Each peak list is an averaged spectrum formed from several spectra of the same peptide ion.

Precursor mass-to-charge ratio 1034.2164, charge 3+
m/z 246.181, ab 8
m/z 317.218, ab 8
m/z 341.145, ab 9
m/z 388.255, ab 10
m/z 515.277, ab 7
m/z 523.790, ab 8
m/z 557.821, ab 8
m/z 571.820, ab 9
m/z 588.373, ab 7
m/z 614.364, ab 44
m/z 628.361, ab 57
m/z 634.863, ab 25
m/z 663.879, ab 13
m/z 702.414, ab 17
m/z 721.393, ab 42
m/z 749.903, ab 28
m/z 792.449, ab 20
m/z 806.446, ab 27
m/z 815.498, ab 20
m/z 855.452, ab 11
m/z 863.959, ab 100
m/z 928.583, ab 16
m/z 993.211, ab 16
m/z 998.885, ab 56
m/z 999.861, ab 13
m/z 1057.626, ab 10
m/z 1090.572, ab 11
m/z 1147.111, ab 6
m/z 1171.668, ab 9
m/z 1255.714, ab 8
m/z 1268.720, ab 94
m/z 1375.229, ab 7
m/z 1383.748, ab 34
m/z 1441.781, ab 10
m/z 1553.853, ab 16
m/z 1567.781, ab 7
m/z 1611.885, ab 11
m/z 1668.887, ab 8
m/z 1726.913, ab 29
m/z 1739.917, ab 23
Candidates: {"KLQQYR[Acetyl]EM[Oxidation]LIADGIDPNELLNSLAAVK": "confident"}
Elemental formula: C136H226N36O44S; Monoisotopic mass: 3099.6274 Da; Bond coverage: 14 of 26; Protein's organism: Escherichia coli; Stretches of unproven order: K1-I10, G13-I14, S22-L23, V26-K27
Marked peaks: 246.18 = y2 | 317.22 = y3 | 341.15 = int PNE | 388.26 = y4 | 588.37 = y6 | 634.86 = y12²⁺ | 702.41 = y7 | 815.50 = y8 | 928.58 = y9 | 1057.63 = y10 | 1171.67 = y11 | 1268.72 = y12 | 1383.75 = y13 | 1553.85 = y15 | 1668.89 = y16 | 1739.92 = y17

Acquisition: Organism: Escherichia coli. Fragmentation technique: HCD.